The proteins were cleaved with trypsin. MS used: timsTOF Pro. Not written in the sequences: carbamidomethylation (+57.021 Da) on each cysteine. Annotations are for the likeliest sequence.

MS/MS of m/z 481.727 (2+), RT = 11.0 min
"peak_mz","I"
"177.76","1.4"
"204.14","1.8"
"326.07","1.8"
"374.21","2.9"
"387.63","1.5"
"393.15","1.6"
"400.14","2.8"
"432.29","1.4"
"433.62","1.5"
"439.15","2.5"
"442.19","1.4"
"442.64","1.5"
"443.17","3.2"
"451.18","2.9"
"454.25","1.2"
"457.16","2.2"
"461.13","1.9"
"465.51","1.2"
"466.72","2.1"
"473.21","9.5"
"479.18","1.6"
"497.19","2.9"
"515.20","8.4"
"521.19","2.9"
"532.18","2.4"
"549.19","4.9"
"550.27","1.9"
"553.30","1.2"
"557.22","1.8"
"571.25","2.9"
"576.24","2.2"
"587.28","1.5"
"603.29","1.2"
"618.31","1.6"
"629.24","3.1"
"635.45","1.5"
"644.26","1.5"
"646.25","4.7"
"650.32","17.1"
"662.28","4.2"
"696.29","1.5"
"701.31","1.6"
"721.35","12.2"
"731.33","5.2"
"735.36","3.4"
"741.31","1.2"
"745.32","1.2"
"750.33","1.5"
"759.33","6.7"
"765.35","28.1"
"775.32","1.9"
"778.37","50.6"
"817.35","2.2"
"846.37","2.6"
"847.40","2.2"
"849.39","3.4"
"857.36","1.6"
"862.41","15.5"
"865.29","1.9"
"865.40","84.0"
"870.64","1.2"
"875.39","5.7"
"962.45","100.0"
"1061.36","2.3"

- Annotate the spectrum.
  y2 +GK (204.14) | y6 (650.32) | y7 +A (721.35) | y8 +G (778.37) | y9 +S (865.40) | b7 (646.25) | b8 +I (759.33) | y9-H2O (847.40) | b8-H2O (741.31)

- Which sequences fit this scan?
  - PSGASDMIGK - almost certain, 99%

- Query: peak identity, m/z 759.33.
  m/z 759.33 = b8; the first 8 residues (PSGASDMI), charge 1+.